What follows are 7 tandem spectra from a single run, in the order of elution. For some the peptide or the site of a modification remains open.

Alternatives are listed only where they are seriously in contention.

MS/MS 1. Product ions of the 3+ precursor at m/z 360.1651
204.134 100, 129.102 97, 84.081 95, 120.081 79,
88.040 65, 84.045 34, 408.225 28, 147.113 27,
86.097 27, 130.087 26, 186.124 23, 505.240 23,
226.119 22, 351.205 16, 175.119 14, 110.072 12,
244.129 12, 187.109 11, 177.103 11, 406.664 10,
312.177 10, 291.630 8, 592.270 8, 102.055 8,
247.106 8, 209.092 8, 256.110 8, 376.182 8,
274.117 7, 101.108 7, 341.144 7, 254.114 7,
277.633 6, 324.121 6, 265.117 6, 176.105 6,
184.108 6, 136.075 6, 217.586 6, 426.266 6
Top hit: DKDQSD[Dehydrated]GFGK - possible, 55%; or D[Dehydrated]KDQSDGFGK - unlikely, 20%; or DKD[Dehydrated]QSDGFGK - unlikely, 5%; or DKDQS[Dehydrated]DGFGK - unlikely, 5%
Fragment annotation under the best match:
* 84.045 = imm. Q-NH3
* 84.081 = imm. K-NH3
* 88.040 = a1
* 101.108 = imm. K
* 120.081 = imm. F
* 129.102 = y1-H2O
* 130.087 = y1-NH3
* 147.113 = y1
* 176.105 = y3^2
* 186.124 = y2-H2O
* 187.109 = y2-NH3
* 204.134 = y2
* 226.119 = b2-H2O
* 244.129 = b2
* 341.144 = b3-H2O
* 351.205 = y3
* 408.225 = y4
* 505.240 = y5
* 592.270 = y6

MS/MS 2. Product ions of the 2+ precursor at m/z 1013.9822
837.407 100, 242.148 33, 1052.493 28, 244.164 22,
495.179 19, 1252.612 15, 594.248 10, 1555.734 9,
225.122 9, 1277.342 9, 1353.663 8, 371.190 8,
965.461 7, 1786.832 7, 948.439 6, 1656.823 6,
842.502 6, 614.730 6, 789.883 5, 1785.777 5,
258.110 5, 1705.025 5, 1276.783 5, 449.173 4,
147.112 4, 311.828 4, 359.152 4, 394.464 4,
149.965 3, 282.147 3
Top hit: LQETSDTSLSQPQN[Ammonia-loss]GDVPK - possible, 50%; or LQETSDTSLSQPQ[Ammonia-loss]NGDVPK - unlikely, 20%; or other - unlikely, 30%
Fragment annotation under the best match:
* 147.112 = y1
* 225.122 = b2-NH3
* 242.148 = b2
* 244.164 = y2
* 359.152 = internal QET
* 371.190 = b3
* 495.179 = internal PQN[Ammonia-loss]GD
* 594.248 = internal PQN[Ammonia-loss]GDV
* 837.407 = y8
* 948.439 = y9-NH3
* 965.461 = y9
* 1052.493 = y10
* 1252.612 = y12
* 1353.663 = y13
* 1555.734 = y15

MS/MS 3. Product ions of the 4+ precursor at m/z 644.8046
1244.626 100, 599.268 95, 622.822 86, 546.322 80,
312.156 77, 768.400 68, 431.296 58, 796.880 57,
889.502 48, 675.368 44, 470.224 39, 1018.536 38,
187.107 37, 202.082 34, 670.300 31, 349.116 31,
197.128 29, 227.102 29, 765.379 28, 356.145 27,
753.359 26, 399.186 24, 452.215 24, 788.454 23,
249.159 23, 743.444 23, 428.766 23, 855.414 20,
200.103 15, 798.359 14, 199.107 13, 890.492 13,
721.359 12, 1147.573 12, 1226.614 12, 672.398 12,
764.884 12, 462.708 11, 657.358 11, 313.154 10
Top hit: SVPVDSAEAQSGGM[Oxidation]PEETLEN[Deamidated]GKVK - probable, 90%
Modified residues: oxidation on M14 and deamidation on N21 | Chemical formula: C106H174N28O44S | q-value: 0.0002 | Order taken from the database: S1-V2, P3-Q10, G12-M14, G22-K25
Fragment annotation:
* 187.107 = b2
* 197.128 = internal VP
* 199.107 = internal PE-CO
* 200.103 = internal AQ
* 202.082 = internal SGG
* 227.102 = internal PE
* 312.156 = internal PVD
* 349.116 = internal SGGM[Oxidation]
* 356.145 = internal PEE
* 399.186 = internal PVDS
* 431.296 = y4
* 470.224 = internal PVDSA
* 546.322 = y5
* 599.268 = internal PVDSAE
* 622.822 = y11^2
* 657.358 = y6-H2O
* 675.368 = y6
* 721.359 = y14-CH4SO^2
* 753.359 = y14^2
* 788.454 = y7
* 796.880 = y15^2
* 889.502 = y8
* 1018.536 = y9
* 1147.573 = y10
* 1226.614 = y11-H2O
* 1244.626 = y11

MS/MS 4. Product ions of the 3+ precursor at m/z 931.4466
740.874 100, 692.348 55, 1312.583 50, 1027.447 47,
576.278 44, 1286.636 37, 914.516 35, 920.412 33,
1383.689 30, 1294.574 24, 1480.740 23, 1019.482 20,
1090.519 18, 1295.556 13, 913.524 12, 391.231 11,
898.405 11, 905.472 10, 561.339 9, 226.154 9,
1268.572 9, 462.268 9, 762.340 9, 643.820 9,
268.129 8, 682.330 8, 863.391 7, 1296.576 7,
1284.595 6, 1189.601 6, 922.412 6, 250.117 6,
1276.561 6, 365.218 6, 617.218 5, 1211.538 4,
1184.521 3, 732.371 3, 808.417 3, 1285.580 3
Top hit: none found

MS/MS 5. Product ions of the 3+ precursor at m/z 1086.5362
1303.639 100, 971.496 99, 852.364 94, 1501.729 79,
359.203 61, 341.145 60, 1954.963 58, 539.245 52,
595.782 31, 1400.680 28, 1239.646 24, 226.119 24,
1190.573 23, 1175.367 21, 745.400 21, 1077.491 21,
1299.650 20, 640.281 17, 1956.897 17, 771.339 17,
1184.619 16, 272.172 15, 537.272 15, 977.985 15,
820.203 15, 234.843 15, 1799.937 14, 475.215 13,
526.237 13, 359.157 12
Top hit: M[Oxidation]QHLNPDPQLIPDQITTDVNPEC[Propionamide]LVSPR - likely, 70%; or other - unlikely, 30%
Fragment annotation:
* 226.119 = internal PQ
* 272.172 = y2
* 341.145 = internal DPQ
* 359.203 = y3
* 475.215 = b8^2
* 526.237 = b4
* 539.245 = b9^2
* 595.782 = b10^2
* 640.281 = b5
* 745.400 = y6
* 852.364 = b7
* 971.496 = y8
* 977.985 = y17^2
* 1077.491 = b9
* 1184.619 = y10
* 1190.573 = b10
* 1239.646 = b11-CH4SO
* 1299.650 = y11
* 1303.639 = b11
* 1400.680 = b12
* 1501.729 = y13
* 1954.963 = y17

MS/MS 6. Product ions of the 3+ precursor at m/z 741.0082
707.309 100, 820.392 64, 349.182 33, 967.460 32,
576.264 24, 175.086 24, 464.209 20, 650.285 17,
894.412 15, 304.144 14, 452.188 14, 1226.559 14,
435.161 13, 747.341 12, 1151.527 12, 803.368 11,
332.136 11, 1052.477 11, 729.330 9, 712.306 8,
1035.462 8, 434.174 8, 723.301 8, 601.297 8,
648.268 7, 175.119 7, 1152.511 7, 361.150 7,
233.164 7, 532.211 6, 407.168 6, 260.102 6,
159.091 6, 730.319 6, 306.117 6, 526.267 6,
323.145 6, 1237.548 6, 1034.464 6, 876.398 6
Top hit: QGHEPPTFTGW[Oxidation]FLGWDSSR - probable, 90%
Modified residues: oxidation on W11 | Chemical formula: C102H137N27O30 | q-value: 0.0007 | Order taken from the database: Q1-H3, P5-T7
Fragment annotation:
* 159.091 = imm. W
* 175.119 = y1
* 260.102 = internal GW[Oxidation]
* 306.117 = b3-NH3
* 323.145 = b3
* 349.182 = y3
* 361.150 = internal TGW[Oxidation]
* 407.168 = internal GW[Oxidation]F
* 434.174 = b4-H2O
* 435.161 = b4-NH3
* 452.188 = b4
* 464.209 = y4
* 532.211 = b5-NH3
* 576.264 = y9-H2O^2
* 601.297 = internal PPTFTG
* 650.285 = y5
* 707.309 = y6
* 729.330 = b7-H2O
* 730.319 = b7-NH3
* 747.341 = b7
* 803.368 = y7-NH3
* 820.392 = y7
* 876.398 = b8-H2O
* 894.412 = b8
* 967.460 = y8
* 1034.464 = b10-H2O
* 1052.477 = b10
* 1151.527 = y9-H2O
* 1152.511 = y9-NH3
* 1226.559 = y10

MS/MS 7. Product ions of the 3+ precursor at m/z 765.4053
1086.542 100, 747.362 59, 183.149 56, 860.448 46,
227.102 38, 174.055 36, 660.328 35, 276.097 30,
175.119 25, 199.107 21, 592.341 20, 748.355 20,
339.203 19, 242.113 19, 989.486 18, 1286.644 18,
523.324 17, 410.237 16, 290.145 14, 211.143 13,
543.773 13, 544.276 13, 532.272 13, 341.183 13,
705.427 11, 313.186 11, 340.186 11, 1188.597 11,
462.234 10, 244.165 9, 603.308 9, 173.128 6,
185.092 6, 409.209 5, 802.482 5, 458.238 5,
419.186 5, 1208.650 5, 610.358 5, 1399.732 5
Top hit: GW[Dioxidation]PIPLQALSLPELSGALEDR - probable, 85%; or other - unlikely, 15%
Modified residues: dioxidation on W2 | Chemical formula: C103H164N26O33 | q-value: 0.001 | Order taken from the database: G1-W2, P3-A8, S10-L11
Fragment annotation:
* 175.119 = y1
* 183.149 = internal PI-CO
* 199.107 = internal PE-CO
* 211.143 = internal PI
* 227.102 = internal PE
* 276.097 = b2
* 290.145 = y2
* 313.186 = internal LQA
* 339.203 = internal PLQ
* 340.186 = internal LPE
* 410.237 = internal PLQA
* 419.186 = y3
* 523.324 = internal PLQAL
* 532.272 = y4
* 543.773 = y10^2
* 544.276 = y10^2+i
* 603.308 = y5
* 610.358 = internal PLQALS
* 660.328 = y6
* 747.362 = y7
* 860.448 = y8
* 989.486 = y9
* 1086.542 = y10
* 1208.650 = b11
* 1286.644 = y12
* 1399.732 = y13

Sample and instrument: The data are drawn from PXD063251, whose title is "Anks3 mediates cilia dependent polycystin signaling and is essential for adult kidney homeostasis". The biological material was derived from Mus musculus. The study asks how Anks3 mediates cilia-dependent polycystin signaling in the kidney. Anks3 was immunoprecipitated from primary kidney cell cultures of an inducible Pkd1 conditional mouse line, with (Pkd1 knockout) or without (wild type) in vitro doxycycline induction, three mice each. The Anks3 interactors and phosphorylation changes were compared by label-free proteomics. Sample conditions: strain: Pkd1 flox/flox; Pax8rtTA; TetOCre; material: primary kidney cell culture; extract: anti-Anks3 immunoprecipitate, 75 kDa gel band. Digestion protease: trypsin. Tandem mass spectra were obtained on Q Exactive Plus.